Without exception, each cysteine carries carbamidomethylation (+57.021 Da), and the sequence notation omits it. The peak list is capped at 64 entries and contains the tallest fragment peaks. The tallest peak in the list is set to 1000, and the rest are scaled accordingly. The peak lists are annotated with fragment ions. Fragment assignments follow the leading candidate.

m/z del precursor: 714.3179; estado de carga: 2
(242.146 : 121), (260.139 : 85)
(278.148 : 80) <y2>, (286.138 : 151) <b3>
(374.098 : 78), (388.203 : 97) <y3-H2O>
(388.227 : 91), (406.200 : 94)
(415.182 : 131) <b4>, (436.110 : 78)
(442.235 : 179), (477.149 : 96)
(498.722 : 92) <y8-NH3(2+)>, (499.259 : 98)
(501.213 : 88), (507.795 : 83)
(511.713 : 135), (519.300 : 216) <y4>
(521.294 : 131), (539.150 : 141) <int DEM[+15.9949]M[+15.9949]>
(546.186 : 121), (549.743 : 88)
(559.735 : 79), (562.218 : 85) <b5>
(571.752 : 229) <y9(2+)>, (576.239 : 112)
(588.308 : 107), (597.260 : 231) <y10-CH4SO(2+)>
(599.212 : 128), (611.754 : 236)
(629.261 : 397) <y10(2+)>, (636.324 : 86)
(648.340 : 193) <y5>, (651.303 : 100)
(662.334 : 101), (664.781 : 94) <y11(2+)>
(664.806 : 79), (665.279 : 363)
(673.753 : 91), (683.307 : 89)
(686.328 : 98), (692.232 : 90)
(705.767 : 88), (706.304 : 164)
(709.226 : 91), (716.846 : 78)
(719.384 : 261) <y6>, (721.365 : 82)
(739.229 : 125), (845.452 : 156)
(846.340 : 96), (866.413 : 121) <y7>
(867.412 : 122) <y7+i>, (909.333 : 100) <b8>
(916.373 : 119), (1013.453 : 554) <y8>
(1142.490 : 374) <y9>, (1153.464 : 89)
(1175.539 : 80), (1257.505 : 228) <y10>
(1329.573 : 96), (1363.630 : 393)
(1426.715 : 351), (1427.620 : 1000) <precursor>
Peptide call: VADEM[+15.9949]M[+15.9949]AELQMK [high, 99%]
Modifications: oxidation on M5 and oxidation on M6; Molecular formula: C57H98N14O22S3; Precursor error: +4.9 ppm; Bond coverage: 9 of 11; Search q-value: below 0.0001; Protein: DNA-directed RNA polymerase subunit beta' (rpoC, Q9AAU1); Location: 693-704; Taxon: Caulobacter vibrioides; Stretches of unproven order: L9-Q10, M11-K12

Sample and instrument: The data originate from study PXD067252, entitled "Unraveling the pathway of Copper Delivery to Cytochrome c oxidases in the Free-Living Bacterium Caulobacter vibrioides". Taxon: Caulobacter vibrioides NA1000. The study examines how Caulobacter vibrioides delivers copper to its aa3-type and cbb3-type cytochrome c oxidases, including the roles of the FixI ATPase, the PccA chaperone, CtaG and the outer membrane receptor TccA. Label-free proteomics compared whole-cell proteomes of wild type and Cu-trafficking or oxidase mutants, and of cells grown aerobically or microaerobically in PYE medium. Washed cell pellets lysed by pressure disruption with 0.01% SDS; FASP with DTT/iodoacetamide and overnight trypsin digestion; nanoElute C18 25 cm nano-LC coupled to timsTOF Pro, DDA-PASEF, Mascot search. Enzyme: trypsin. Which instrument? timsTOF Pro.